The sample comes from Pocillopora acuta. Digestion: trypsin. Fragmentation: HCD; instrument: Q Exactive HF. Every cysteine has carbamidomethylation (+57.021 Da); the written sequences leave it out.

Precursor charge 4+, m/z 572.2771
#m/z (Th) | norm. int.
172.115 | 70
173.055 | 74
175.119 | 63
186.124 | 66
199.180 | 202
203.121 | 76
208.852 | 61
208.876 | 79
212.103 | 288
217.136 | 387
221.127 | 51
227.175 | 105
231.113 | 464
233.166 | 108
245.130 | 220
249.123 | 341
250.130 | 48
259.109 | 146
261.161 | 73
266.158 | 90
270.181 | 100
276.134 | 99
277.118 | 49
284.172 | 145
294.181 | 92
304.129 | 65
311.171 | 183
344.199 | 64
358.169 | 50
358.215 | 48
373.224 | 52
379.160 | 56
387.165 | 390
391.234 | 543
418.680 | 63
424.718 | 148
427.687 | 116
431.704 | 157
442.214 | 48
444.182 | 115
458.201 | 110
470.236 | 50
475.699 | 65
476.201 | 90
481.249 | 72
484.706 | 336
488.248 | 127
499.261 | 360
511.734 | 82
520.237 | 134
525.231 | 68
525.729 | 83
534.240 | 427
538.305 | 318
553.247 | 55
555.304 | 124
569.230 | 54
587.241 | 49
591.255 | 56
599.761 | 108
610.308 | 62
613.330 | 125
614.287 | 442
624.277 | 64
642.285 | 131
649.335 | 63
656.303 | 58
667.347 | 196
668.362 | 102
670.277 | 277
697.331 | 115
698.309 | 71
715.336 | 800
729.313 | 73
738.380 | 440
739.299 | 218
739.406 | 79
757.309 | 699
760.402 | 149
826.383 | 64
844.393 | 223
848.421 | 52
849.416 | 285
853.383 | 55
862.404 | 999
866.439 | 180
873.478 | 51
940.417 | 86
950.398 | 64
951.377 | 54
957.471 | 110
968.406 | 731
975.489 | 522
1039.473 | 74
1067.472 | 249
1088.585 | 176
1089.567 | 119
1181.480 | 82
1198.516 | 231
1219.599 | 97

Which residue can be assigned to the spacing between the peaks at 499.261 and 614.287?
gap=115.026; residue=aspartate (D); residue mass=115.027

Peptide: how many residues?
Number of residues: 21.

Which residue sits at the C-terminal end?
K = lysine.

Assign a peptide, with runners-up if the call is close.
N(+0.98)GDRPESPNVMIIFTDGGTHK
Posterior probability: 95%

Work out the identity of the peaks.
[(862.404, "y8"), (715.336, "y7"), (968.406, "b9"), (757.309, "b7"), (975.489, "y9"), (231.113, "internal-FT-H2O"), (614.287, "y6"), (534.240, "b10++"), (217.136, "internal-MI-CO"), (499.261, "y5"), (249.123, "internal-FT"), (484.706, "b9++"), (212.103, "internal-PN"), (670.277, "b6"), (1067.472, "b10"), (1198.516, "b11"), (844.393, "y8-H2O"), (245.130, "internal-MI"), (739.299, "b7-H2O"), (199.180, "internal-II-CO"), (311.171, "internal-PNV"), (431.704, "y8++"), (284.172, "y2"), (642.285, "a6"), (488.248, "y9++"), (427.687, "b8++"), (697.331, "y7-H2O"), (444.182, "b4"), (957.471, "y9-H2O"), (233.166, "internal-IF-CO"), (599.761, "b11++"), (227.175, "internal-II"), (1219.599, "y11"), (525.729, "b10-NH3++"), (1181.480, "b11-NH3"), (173.055, "b2"), (1039.473, "a10"), (261.161, "internal-IF"), (729.313, "a7"), (481.249, "y5-H2O"), (698.309, "y7-NH3"), (525.231, "b10-H2O++"), (475.699, "b9-H2O++"), (344.199, "internal-VMI"), (950.398, "b9-H2O"), (418.680, "b8-H2O++"), (610.308, "y11++"), (656.303, "b12++"), (379.160, "b7++"), (951.377, "b9-NH3"), (221.127, "internal-FT-CO"), (358.169, "y7++"), (470.236, "internal-RPES"), (250.130, "y5++"), (358.215, "internal-MII"), (442.214, "internal-PNVM")]

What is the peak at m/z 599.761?
m/z 599.761 is assigned as b11++, that is, the first 11 residues (NGDRPESPNVM), charge 2+.

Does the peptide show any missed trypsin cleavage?
None were missed.

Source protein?
VWFA domain-containing protein (PMEA_00009234, A0AAU9WQ06, Pocillopora meandrina), residues 122 to 142; it is shared, with other genes numbering 4.

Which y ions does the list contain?
y2, y5, y6, y7, y8, y9 and y11.